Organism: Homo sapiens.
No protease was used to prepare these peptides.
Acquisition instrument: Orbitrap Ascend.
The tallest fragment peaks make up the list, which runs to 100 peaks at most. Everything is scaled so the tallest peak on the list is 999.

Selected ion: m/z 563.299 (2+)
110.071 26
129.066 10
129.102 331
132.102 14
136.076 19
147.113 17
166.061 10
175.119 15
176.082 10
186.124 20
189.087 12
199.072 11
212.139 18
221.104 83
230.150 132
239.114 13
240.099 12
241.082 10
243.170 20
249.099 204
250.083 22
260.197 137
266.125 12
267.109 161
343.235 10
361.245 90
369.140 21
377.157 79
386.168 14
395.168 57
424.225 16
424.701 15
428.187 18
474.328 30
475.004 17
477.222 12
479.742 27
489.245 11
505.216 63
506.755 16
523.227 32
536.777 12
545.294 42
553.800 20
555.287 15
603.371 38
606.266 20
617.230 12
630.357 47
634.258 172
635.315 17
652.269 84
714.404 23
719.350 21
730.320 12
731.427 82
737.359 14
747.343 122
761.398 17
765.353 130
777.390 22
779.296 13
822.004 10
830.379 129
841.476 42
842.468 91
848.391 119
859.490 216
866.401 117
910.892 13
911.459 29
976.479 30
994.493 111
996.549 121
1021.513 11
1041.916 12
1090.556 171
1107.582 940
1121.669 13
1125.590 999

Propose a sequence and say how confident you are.
EHQQEITKL
Assignment confidence: high, 99%
Also possible: n/a

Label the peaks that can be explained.
132.10 -> y1; 260.20 -> y2; 361.25 -> y3; 474.33 -> y4; 603.37 -> y5; 731.43 -> y6; 859.49 -> y7; 996.55 -> y8; 267.11 -> b2; 395.17 -> b3; 523.23 -> b4; 652.27 -> b5; 765.35 -> b6; 866.40 -> b7; 994.49 -> b8; 243.17 -> y2-NH3; 343.24 -> y3-H2O; 714.40 -> y6-NH3; 841.48 -> y7-H2O; 842.47 -> y7-NH3; 249.10 -> b2-H2O; 377.16 -> b3-H2O; 505.22 -> b4-H2O; 634.26 -> b5-H2O; 747.34 -> b6-H2O; 848.39 -> b7-H2O; 424.70 -> b7-H2O++; 976.48 -> b8-H2O; 239.11 -> a2; 737.36 -> a6; 1125.59 -> parent; 212.14 -> int TK-H2O; 230.15 -> int TK; 266.13 -> int HQ; 386.17 -> int QQE; 110.07 -> immonium H

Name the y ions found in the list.
y1, y2, y3, y4, y5, y6, y7 and y8.

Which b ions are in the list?
b2, b3, b4, b5, b6, b7 and b8.

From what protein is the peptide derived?
Serine/threonine-protein kinase MRCK alpha (CDC42BPA, Q5VT25), residues 681 to 689.

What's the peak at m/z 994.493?
Identity of m/z 994.493: b8 - the first 8 residues (EHQQEITK), charge 1+.